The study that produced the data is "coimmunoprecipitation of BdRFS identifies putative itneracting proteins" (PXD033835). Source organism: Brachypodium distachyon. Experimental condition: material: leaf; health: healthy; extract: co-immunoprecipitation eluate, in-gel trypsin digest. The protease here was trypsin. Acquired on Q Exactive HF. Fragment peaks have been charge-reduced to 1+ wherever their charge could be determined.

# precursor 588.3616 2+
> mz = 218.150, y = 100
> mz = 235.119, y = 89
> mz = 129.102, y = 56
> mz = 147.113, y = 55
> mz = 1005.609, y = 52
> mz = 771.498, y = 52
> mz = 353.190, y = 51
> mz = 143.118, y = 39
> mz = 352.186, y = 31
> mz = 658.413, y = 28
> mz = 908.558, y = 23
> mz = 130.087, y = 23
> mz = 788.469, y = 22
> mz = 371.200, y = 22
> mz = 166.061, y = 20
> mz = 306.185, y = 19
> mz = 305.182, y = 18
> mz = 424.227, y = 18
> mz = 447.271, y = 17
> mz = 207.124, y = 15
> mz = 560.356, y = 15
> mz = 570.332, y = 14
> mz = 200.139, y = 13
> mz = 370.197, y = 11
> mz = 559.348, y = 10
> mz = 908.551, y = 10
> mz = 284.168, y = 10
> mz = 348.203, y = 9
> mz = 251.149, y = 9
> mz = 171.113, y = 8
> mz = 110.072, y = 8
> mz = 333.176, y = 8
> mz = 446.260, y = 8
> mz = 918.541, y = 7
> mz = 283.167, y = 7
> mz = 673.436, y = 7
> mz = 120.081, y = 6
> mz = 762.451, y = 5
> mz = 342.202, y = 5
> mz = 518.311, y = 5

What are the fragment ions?
* 110.072 = imm H
* 129.102 = y1-H2O
* 130.087 = y1-NH3
* 143.118 = a2
* 147.113 = y1
* 171.113 = b2
* 200.139 = y2-H2O
* 207.124 = internal-PH-CO
* 218.150 = y2
* 235.119 = internal-PH
* 251.149 = internal-HL
* 333.176 = y3
* 342.202 = internal-ILD
* 348.203 = internal-IPH
* 446.260 = y4
* 447.271 = internal-PHLV
* 518.311 = b5
* 559.348 = y5
* 560.356 = internal-PHLVI
* 658.413 = y6
* 673.436 = internal-PHLVIL
* 771.498 = y7
* 908.558 = y8
* 1005.609 = y9

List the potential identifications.
1. GIPHLVILDAK (very high, 99%)